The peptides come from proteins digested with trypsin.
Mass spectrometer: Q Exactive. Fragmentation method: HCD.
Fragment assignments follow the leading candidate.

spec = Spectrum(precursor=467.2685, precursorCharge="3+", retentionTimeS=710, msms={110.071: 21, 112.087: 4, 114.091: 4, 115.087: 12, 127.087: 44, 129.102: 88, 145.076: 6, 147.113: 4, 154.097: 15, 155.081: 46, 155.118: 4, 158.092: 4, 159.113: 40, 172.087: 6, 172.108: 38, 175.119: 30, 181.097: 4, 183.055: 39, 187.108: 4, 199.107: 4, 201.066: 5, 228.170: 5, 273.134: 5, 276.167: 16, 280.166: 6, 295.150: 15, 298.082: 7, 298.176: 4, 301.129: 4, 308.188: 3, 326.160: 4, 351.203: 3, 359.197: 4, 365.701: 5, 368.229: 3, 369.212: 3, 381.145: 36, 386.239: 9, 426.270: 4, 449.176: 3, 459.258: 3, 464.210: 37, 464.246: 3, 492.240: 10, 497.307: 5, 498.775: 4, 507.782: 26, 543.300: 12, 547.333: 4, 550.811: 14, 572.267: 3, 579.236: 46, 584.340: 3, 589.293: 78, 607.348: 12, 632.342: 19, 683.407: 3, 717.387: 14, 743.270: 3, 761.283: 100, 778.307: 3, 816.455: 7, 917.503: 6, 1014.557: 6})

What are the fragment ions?
y1 +R (175.12), y2 +T (276.17), y4 +SE (492.24), y5 +P (589.29), y5++ (295.15), y6 +K (717.39), y6++ (359.20), y7 +V (816.46), y8 +T (917.50), y8++ (459.26), y9 +P (1014.56), y9++ (507.78), y10++ +A (543.30), y11++ +K (607.35), b2 +SV (187.11), b4 +KA (386.24), b6 +PT (584.34), b7 +V (683.41), y1-NH3 (158.09), y5-NH3 (572.27), y9-H2O++ (498.78), b3-NH3 (298.18), b4-H2O (368.23), b4-NH3 (369.21), a2 (159.11), internal-PTVK (426.27), R-NH3 immonium (112.09)

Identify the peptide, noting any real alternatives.
SVKAPTVKPSETR 0.99

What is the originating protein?
Titin (TTN, Q8WZ42), residues 858 to 870.

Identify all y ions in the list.
y1, y2, y4, y5, y6, y7, y8, y9, y10 and y11.